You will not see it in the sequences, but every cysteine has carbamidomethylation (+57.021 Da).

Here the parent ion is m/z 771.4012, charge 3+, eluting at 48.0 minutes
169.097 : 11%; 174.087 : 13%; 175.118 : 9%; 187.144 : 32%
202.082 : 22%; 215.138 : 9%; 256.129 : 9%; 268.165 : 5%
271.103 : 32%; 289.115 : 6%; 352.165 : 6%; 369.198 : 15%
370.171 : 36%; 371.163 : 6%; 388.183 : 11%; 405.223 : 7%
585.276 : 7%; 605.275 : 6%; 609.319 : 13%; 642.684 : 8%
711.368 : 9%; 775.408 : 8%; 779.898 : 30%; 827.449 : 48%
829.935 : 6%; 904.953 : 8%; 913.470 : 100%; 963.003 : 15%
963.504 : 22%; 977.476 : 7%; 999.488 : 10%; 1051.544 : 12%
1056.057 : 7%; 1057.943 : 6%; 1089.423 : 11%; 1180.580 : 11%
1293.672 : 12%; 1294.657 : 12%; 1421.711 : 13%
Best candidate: NSSVVPAVHQLESHPWLQQR
Est. probability: 99%
Close rivals: n/a
Chemical formula: C102H158N32O30
Monoisotopic mass: 2311.1822 Da
Taxon: Aspergillus brasiliensis
Order not fixed by the main ion series: N1-S2, P6-V8, S13-H14, P15-Q19
Annotated peaks: int. PA (169.097); a2 (174.087); y1 (175.118); b2 (202.082); int. VPA (268.165); b3-H2O (271.103); b3 (289.115); b4-H2O (370.171); b4-NH3 (371.163); b4 (388.183); int. PAVH (405.223); y11^2+ (711.368); y12^2+ (779.898); y6 (827.449); y15-NH3^2+ (904.953); y15^2+ (913.470); y16^2+ (963.003); y16^2+ 13C (963.504); y8 (1051.544); y18^2+ (1056.057); y9 (1180.580); y10 (1293.672); y11 (1421.711)

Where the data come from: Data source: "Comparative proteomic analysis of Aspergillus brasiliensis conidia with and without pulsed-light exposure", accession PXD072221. The analysed material came from Aspergillus brasiliensis CBS 101740. Protein cleavage by trypsin. Measured on Q Exactive HF.